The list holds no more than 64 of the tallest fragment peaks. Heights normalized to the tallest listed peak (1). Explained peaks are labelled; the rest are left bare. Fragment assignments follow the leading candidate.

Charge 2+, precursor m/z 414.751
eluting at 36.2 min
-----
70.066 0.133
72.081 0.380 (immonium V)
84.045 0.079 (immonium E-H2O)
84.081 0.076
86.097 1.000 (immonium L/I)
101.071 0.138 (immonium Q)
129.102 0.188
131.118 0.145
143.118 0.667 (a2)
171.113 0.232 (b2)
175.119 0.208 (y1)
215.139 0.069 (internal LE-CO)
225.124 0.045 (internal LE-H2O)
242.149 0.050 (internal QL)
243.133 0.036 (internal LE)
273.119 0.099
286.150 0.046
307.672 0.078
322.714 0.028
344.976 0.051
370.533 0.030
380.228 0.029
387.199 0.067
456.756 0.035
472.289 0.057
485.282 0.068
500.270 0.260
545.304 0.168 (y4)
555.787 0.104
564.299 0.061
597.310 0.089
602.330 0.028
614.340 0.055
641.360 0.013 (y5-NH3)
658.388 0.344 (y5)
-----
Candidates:
- AVLEQLR 0.75
Measured neutral mass: 827.487 Da

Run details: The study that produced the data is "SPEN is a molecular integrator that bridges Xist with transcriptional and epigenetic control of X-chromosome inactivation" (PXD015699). Derived from Mus musculus. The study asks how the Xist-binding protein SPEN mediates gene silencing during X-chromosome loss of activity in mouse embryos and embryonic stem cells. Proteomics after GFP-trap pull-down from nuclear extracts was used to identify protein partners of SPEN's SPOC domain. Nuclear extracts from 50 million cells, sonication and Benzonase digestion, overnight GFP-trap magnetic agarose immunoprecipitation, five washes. The sample: material: nuclear extract; extract: GFP-trap immunoprecipitate. Digestion was done with trypsin. Note that the data were acquired on Q Exactive HF-X with HCD fragmentation.